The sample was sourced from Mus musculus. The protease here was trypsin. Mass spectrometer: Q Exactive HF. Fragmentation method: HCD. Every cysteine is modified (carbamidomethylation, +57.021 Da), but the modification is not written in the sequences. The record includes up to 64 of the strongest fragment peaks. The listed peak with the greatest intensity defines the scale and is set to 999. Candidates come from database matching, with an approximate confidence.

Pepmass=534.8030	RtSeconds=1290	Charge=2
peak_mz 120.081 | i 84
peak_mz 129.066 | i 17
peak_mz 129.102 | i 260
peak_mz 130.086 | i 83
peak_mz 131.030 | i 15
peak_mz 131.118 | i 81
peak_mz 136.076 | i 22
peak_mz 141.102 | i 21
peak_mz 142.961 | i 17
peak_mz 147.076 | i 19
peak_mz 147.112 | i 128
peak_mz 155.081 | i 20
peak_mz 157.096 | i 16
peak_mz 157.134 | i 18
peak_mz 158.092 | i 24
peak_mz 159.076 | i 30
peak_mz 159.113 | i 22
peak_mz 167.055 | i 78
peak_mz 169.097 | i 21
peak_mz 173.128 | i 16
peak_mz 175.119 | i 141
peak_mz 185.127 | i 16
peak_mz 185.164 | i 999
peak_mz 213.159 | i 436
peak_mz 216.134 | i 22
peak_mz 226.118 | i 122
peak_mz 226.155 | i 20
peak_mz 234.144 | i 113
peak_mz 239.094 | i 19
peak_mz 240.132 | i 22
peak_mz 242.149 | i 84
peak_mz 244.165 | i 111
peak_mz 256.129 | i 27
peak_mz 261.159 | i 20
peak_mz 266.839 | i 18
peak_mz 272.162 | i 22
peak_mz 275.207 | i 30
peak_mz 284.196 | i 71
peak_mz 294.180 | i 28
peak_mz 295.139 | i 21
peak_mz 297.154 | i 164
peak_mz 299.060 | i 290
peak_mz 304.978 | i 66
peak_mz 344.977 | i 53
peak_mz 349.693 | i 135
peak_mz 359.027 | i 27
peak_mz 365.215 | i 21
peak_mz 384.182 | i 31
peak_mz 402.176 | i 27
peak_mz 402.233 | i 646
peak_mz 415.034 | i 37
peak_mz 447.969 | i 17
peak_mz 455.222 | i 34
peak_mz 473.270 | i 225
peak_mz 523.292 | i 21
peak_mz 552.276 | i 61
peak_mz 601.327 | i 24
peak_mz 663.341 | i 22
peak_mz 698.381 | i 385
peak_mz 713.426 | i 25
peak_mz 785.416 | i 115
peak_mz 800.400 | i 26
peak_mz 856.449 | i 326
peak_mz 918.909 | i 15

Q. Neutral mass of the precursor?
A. 1067.591 Da; that is (m/z − 1.00728) times 2.

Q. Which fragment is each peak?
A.
129.102  y1-H2O
130.086  y1-NH3
141.102  int(AP-CO)
147.112  y1
157.134  int(IA-CO)
159.076  int(AS)
169.097  int(AP)
185.127  int(IA)
185.164  a2
213.159  b2
216.134  y2-H2O
226.118  int(PQ)
234.144  y2
240.132  int(APA)
256.129  int(ASP)
284.196  b3
297.154  int(PQA)
349.693  y7^2+
402.233  y4
473.270  y5
552.276  int(PQAPAS)
601.327  y6
698.381  y7
785.416  y8
856.449  y9

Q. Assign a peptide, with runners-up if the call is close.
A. VIASPQAPASK [near certain]

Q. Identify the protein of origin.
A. Coiled-coil domain-containing protein 86 (Ccdc86, Q9JJ89), residues 280 to 290.